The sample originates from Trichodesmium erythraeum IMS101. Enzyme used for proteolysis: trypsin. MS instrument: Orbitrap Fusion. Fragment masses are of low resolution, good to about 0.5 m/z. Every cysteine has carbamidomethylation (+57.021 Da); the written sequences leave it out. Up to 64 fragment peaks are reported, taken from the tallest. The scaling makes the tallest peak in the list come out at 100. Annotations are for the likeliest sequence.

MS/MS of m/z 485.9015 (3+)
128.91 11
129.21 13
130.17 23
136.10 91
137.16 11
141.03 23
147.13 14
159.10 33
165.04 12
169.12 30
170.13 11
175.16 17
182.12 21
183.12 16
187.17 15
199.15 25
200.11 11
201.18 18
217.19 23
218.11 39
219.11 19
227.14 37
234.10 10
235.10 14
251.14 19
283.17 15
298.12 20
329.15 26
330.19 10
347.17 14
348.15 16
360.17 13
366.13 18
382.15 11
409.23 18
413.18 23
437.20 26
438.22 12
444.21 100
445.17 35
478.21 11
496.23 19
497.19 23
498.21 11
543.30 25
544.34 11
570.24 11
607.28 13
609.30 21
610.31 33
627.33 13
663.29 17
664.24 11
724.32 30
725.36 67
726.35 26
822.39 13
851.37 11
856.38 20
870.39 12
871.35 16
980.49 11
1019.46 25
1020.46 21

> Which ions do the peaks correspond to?
mz,ion
147.13,y1 +K
218.11,y2 +A
347.17,y3 +E
444.21,y4 +P
607.28,y5 +Y
1019.46,y8 +PEW
187.17,b2 +AD
437.20,b4 +IH
663.29,b6 +PE
329.15,y3-H2O
169.12,b2-H2O
136.10,imm. Y
159.10,imm. W
445.17,y4 M+1

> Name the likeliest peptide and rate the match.
ADIHPEWYPEAK - confident, 99%